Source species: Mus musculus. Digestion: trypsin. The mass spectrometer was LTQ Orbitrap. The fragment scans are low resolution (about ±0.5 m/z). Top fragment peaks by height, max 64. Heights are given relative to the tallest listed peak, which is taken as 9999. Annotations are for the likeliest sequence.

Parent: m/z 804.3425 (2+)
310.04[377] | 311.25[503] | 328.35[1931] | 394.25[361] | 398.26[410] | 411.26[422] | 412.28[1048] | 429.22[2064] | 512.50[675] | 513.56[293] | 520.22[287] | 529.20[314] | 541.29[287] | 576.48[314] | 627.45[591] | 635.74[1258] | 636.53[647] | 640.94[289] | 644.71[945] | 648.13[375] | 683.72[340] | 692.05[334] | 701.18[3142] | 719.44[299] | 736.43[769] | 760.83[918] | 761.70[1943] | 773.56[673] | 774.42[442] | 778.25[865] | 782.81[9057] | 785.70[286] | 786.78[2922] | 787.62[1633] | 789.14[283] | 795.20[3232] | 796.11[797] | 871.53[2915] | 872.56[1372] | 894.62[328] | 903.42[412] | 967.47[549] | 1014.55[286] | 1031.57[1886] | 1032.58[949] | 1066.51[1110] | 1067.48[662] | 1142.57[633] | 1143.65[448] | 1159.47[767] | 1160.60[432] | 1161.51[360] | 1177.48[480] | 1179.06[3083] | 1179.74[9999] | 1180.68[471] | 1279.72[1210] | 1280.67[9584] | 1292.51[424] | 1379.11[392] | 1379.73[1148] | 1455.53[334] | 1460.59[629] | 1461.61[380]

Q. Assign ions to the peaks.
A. 311.25 -> b3-NH3, 328.35 -> b3, 411.26 -> b4-H2O, 412.28 -> b4-NH3, 429.22 -> b4, 576.48 -> y4, 640.94 -> y10 2+, 795.20 -> parent-H2O 2+, 903.42 -> b8, 967.47 -> y7, 1014.55 -> b9-H2O, 1179.74 -> y9, 1180.68 -> y9 isotope, 1280.67 -> y10, 1292.51 -> b11, 1379.73 -> y11, 1455.53 -> b12

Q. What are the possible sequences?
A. NNVTPDMMEEMYK[Label:13C(6)]
P(correct): 0.99
Also possible: none